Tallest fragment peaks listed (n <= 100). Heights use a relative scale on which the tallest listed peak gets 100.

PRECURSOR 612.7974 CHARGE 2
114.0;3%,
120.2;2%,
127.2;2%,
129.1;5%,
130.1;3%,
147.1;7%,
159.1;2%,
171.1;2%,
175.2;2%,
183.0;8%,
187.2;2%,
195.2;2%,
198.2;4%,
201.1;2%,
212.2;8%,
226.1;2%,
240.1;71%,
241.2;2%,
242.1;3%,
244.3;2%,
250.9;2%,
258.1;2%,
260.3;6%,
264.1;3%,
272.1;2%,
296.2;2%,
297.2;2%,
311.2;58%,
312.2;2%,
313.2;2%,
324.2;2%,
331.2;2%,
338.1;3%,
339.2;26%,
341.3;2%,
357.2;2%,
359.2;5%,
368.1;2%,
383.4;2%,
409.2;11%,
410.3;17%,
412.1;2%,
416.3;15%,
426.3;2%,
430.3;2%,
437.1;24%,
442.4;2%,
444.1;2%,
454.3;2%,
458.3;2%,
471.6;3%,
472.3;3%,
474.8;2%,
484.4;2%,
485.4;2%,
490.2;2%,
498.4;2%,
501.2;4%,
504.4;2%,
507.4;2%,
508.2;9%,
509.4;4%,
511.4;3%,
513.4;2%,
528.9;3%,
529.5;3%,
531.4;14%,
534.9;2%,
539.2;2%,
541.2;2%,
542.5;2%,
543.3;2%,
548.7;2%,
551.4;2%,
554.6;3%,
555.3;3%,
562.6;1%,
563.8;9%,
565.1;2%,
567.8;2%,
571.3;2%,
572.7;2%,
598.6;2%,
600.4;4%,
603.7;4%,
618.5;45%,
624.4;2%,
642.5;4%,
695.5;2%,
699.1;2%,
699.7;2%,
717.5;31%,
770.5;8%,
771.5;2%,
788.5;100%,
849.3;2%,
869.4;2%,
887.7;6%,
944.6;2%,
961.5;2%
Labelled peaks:
* 788.5 = y7
* 240.1 = b3-98
* 339.2 = b4-98
* 437.1 = b4
* 409.2 = a4
* 563.8 = parent-98^2
* 770.5 = y7-18
* 183.0 = b2-98
* 147.1 = y1
* 887.7 = y8
* 129.1 = y1-18
* 501.2 = y4
* 338.1 = b3
* 258.1 = y2-17
* 771.5 = y7-18 isotope
Best candidate: S[Phospho]IGVGETEPKK
Posterior probability: 0.99
Mods: phosphorylation on S1
Monoisotopic mass: 1223.5799 Da
Precursor error: +0.3 ppm
Precursor neutral mass: 1223.580 Da

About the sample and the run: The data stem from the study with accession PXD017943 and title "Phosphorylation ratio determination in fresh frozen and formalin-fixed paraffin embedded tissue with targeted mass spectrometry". Organism: Homo sapiens. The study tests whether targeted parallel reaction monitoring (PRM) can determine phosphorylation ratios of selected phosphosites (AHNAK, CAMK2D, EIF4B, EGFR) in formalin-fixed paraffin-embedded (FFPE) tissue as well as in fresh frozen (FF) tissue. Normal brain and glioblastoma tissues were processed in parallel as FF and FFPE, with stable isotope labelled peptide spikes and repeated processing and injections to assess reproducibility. For these measurements the instrument was Orbitrap Fusion Lumos. Fragment tolerance: 0.5 m/z.